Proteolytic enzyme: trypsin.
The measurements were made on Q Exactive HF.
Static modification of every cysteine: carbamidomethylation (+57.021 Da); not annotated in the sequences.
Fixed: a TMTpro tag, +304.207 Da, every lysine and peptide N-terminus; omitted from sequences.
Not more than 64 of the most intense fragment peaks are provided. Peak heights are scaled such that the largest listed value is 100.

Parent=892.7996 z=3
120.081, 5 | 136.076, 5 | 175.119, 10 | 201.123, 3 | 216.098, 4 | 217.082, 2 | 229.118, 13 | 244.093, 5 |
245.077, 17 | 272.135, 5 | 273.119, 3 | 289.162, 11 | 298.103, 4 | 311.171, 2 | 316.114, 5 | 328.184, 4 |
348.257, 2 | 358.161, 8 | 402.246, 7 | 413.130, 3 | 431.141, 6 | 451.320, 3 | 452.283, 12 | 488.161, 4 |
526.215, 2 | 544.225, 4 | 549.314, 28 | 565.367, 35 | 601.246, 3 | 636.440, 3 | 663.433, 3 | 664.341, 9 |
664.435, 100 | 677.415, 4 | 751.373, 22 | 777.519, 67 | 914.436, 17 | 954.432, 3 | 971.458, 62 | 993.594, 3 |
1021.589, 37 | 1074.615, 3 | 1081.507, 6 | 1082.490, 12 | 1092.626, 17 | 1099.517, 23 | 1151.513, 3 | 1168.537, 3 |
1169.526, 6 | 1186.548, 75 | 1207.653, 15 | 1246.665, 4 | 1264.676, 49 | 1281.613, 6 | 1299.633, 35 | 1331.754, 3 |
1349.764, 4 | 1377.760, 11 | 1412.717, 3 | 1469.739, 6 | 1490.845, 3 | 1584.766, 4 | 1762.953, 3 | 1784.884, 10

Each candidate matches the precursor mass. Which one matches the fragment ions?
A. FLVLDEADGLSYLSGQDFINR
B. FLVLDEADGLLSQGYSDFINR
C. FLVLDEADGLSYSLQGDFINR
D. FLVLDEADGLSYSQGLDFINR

Final answer: B, FLVLDEADGLLSQGYSDFINR.

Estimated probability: 0.99
Peaks accounted for:
y1 175.12
y2 289.16
y3 402.25
y4 549.31
y5 664.34
y6 751.37
y7 914.44
y8 971.46
y9 1099.52
y10 1186.55
y11 1299.63
y12 1412.72
y13 1469.74
y14 1584.77
b1 452.28
b2 565.37
b3 664.44
b4 777.52
b6 1021.59
b7 1092.63
b8 1207.65
b9 1264.68
b10 1377.76
b11 1490.85
b14 1762.95
y2-NH3 272.14
y8-NH3 954.43
y9-H2O 1081.51
y9-NH3 1082.49
y10-H2O 1168.54
y10-NH3 1169.53
y11-H2O 1281.61
b7-H2O 1074.62
b9-H2O 1246.67
a3 636.44
a6 993.59
a10 1349.76
internal LS 201.12
internal SQ 216.10
internal DE-CO 217.08
internal LD 229.12
internal ADG 244.09
internal DE 245.08
internal SQG 273.12
internal DEA-H2O 298.10
internal DEA 316.11
internal VLD 328.18
internal LDE 358.16
internal DEAD 431.14
imm(F) 120.08
imm(Y) 136.08